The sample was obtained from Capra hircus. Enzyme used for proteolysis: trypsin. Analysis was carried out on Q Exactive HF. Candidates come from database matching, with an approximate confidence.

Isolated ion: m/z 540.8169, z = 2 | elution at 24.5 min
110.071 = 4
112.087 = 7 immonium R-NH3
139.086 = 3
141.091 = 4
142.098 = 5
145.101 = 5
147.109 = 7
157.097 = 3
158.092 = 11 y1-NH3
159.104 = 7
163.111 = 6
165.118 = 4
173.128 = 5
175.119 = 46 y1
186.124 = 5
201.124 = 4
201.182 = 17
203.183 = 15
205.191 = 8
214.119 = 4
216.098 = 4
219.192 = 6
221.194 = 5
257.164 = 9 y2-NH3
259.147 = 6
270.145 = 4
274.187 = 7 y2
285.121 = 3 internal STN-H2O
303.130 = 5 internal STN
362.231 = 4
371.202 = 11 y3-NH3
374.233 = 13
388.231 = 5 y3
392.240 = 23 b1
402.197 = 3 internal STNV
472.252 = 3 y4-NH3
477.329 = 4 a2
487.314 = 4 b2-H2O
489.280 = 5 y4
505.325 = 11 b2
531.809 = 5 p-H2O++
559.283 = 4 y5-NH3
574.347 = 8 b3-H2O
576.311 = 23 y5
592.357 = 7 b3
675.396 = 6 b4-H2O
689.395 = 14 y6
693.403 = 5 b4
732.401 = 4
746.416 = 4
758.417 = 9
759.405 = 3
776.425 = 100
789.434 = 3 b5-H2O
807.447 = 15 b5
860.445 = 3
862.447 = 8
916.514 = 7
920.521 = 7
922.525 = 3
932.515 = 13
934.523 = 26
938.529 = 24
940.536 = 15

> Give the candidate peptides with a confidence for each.
(+304.21)-SISTNVR
P(correct): 99%
Alternatives: none in contention